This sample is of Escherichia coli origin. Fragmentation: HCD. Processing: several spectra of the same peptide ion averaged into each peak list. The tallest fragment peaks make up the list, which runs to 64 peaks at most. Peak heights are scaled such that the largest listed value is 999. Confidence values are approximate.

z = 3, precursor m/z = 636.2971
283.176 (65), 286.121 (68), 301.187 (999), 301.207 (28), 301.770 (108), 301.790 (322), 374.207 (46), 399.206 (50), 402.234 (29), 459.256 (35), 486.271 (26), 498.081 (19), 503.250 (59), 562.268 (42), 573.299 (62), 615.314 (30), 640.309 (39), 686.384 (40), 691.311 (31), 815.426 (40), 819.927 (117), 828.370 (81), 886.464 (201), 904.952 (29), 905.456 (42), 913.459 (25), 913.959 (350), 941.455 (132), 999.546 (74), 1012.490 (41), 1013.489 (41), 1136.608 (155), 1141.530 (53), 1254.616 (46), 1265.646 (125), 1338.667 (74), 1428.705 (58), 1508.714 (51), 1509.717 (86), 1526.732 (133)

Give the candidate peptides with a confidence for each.
* GMPLY(+79.97)EHIAELNGTPGK	high

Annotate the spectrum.
y_3-H2O 283.176
b_3 286.121
y_3 301.187
b_4 399.206
y_4 402.234
y_5 459.256
y_6 573.299
y_7 686.384
y_8 815.426
y_9 886.464
y_10 999.546
y_11 1136.608
y_12 1265.646